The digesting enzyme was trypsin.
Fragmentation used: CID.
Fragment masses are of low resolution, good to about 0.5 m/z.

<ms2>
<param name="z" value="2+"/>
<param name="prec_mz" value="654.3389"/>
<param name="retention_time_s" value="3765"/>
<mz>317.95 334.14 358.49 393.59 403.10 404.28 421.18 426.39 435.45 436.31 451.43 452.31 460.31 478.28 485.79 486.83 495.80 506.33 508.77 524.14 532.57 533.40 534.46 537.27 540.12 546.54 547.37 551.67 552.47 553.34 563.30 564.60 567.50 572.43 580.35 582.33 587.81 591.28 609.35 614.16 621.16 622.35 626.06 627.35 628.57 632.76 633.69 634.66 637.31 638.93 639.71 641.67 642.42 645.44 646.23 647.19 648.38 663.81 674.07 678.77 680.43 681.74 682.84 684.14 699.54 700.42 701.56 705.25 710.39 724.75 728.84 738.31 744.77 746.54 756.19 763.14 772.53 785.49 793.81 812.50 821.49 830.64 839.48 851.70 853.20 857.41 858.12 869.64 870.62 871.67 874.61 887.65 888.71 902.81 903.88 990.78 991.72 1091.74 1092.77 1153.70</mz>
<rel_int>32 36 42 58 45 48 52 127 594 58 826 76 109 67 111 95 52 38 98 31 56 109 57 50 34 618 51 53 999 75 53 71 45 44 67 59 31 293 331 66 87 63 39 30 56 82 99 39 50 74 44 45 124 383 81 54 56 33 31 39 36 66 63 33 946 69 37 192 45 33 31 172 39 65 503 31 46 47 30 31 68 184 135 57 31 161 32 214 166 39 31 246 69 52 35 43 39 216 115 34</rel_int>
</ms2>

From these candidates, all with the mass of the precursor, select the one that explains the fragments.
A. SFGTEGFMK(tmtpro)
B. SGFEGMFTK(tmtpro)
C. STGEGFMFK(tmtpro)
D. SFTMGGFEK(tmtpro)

The answer is B. How many b and y ions does each candidate match? 6 for A, 12 for B, 3 for C and 7 for D.

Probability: 99%
Matched peaks: 421.18 (b4) | 435.45 (y5-H2O++) | 451.43 (y1) | 452.31 (y1 isotope) | 460.31 (b5-H2O) | 478.28 (b5) | 508.77 (y6++) | 552.47 (y2) | 553.34 (y2 isotope) | 591.28 (b6-H2O) | 609.35 (b6) | 645.44 (precursor-H2O++) | 699.54 (y3) | 700.42 (y3 isotope) | 738.31 (b7-H2O) | 830.64 (y4) | 839.48 (b8-H2O) | 857.41 (b8) | 869.64 (y5-H2O) | 887.65 (y5) | 888.71 (y5 isotope)